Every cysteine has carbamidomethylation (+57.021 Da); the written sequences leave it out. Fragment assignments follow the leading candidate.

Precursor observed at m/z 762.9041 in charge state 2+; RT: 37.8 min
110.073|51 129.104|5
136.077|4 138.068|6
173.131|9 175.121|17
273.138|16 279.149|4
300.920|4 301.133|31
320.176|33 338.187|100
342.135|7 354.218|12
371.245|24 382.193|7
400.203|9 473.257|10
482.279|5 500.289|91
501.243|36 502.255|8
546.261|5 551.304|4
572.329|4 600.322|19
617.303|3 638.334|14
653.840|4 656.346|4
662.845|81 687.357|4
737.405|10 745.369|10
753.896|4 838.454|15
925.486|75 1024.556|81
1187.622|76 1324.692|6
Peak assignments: {"y1": 175.121, "y4": 551.304, "y5": 638.334, "y6": 737.405, "y7": 838.454, "y8": 925.486, "y9": 1024.556, "y11": 1324.692, "y11²⁺": 662.845, "b3": 338.187, "b5": 600.322, "b6": 687.357, "b11": 1187.622, "y11-H2O²⁺": 653.840, "b3-H2O": 320.176, "a2": 173.131, "a5": 572.329, "prec-H2O²⁺": 753.896, "HY-CO internal": 273.138, "HY internal": 301.133, "HYV internal": 400.203, "imm H": 110.073, "imm Y": 136.077}
Shortlist:
1) SIHYVSTVSNVYR | 99%
PTMs: none; Molecular formula: C68H105N19O21; Calculated monoisotopic mass: 1523.7732 Da; Error: +13.4 ppm; Cleavages seen: 10 of 12; Neutral mass: 1523.794 Da

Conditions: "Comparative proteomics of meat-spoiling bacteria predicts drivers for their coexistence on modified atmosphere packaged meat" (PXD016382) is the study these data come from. Recorded for this sample: material: bacterial cells; medium: meat simulation medium; time: exponential growth phase. Proteolytic enzyme: trypsin. The instrument was Q Exactive HF-X, and the fragmentation method was HCD.